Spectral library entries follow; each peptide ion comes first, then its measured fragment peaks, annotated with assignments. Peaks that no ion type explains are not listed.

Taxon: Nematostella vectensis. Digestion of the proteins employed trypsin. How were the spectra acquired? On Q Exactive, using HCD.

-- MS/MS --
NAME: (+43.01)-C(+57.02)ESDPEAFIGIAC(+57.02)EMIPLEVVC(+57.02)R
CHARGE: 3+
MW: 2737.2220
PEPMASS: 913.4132
(204.044 363) <b1>;
(211.144 22) <int. IP>;
(217.137 51) <int. MI-CO>;
(227.103 66) <int. PE>;
(232.075 19) <int. AC(+57.02)>;
(245.132 16) <int. MI>;
(290.080 95) <int. C(+57.02)E>;
(298.139 162) <int. PEA>;
(318.124 14) <y2-NH3>;
(333.087 154) <b2>;
(335.149 21) <y2>;
(340.186 44) <int. PLE>;
(361.118 19) <int. AC(+57.02)E>;
(420.120 16) <b3>;
(421.121 41) <int. C(+57.02)EM>;
(434.217 88) <y3>;
(436.736 94) <y7++>;
(439.257 19) <int. PLEV>;
(445.207 101) <int. PEAF>;
(517.135 57) <b4-H2O>;
(533.284 105) <y4>;
(535.145 68) <b4>;
(558.291 45) <int. PEAFI>;
(615.315 59) <int. PEAFIG>;
(662.338 84) <y5>;
(761.244 13) <b6>;
(775.405 54) <y6>;
(832.278 63) <b7>;
(872.465 1000) <y7>;
(979.347 40) <b8>;
(985.551 140) <y8>;
(989.510 22) <y17++>;
(1092.428 13) <b9>;
(1102.547 16) <y19++>;
(1116.596 117) <y9>;
(1245.634 85) <y10>;
(1405.658 140) <y11>;
(1476.705 141) <y12>;
(1477.699 142) <y12 13C>;
(1646.810 99) <y14>;
(1759.865 14) <y15>
Match confidence: fairly high

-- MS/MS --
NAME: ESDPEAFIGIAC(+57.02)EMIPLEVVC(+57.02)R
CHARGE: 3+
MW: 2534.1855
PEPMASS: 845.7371
(175.119 34) <y1>;
(211.144 49) <int. IP>;
(227.102 54) <int. PE>;
(298.139 40) <int. PEA>;
(361.118 34) <int. AC(+57.02)E>;
(436.734 118) <y7++>;
(533.284 36) <y4>;
(644.308 40) <y5-H2O>;
(662.331 115) <y5>;
(775.410 36) <y6>;
(776.304 67) <b7>;
(872.466 1000) <y7>;
(889.389 59) <b8>;
(946.414 41) <b9>;
(985.558 45) <y8>;
(1059.499 57) <b10>;
(1116.577 39) <y9>;
(1419.601 58) <b13>
Match confidence: high